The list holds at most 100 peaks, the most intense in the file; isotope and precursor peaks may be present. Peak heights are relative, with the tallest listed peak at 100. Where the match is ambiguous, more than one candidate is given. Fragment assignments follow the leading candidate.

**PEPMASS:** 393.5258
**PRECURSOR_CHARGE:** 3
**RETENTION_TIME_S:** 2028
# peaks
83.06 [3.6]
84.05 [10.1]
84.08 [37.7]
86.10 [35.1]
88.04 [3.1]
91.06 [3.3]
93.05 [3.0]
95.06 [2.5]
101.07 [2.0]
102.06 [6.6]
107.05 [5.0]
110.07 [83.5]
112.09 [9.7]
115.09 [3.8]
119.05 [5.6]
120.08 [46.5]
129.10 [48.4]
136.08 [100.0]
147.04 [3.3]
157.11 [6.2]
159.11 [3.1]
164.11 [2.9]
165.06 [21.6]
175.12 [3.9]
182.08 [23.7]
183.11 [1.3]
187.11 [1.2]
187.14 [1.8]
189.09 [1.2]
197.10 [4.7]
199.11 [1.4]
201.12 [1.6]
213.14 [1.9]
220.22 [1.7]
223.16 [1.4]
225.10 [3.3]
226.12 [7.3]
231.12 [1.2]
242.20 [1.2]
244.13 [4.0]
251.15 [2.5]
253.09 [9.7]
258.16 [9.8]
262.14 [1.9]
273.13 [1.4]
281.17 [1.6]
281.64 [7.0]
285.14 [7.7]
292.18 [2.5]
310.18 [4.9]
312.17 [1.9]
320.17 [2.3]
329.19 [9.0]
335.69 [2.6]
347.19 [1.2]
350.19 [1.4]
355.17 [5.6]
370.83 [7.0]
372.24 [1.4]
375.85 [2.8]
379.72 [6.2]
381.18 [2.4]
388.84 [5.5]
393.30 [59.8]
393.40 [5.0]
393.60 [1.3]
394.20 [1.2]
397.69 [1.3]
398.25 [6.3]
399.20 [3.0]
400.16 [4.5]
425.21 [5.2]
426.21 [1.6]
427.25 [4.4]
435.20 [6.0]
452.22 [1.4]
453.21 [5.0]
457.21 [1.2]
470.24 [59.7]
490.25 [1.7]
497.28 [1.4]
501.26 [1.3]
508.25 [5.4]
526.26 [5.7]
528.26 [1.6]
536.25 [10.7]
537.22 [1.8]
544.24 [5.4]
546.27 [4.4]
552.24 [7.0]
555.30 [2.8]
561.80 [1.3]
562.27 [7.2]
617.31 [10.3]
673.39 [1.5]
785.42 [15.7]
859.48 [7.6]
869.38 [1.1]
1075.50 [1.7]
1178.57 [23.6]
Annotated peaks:
84.08,Imm-K-NH3
88.04,Imm-D
110.07,Imm-H
112.09,Imm-R-NH3
120.08,Imm-F
136.08,Imm-Y
182.08,y1+
199.11,internal TP
225.10,internal HD-CO
244.13,internal DK
253.09,internal HD
258.16,b2+
273.13,y4-NH3++
281.64,y4++
285.14,internal FH
310.18,y2+
355.17,y5++
400.16,internal DFH
425.21,y3+
426.21,y3+ isotope
435.20,b7++
452.22,b4-H2O+
453.21,b4-NH3+
470.24,b4+
490.25,b8-H2O++
528.26,internal FHDK
544.24,y4-H2O+
562.27,y4+
617.31,b5+
869.38,b7+
Sequence: RTPDFHDKY
P(correct): 0.99
Other contenders: n/a
Modifications: none
Elemental formula: C53H75N15O16
Matched intensity: 53%
Cleavages seen: 6 of 8
Protein match: Cytochrome c oxidase subunit 7B, mitochondrial (COX7B, P24311)
Position in protein: 29-37
Protein's organism: Homo sapiens
Precursor neutral mass: 1177.556 Da
Residues the ladder does not order: R1-T2, P3-D4

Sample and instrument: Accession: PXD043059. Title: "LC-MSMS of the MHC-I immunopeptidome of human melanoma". This sample is of Homo sapiens origin. These peptides were analyzed without prior protease digestion. The experiment used orbitrap as its mass spectrometer.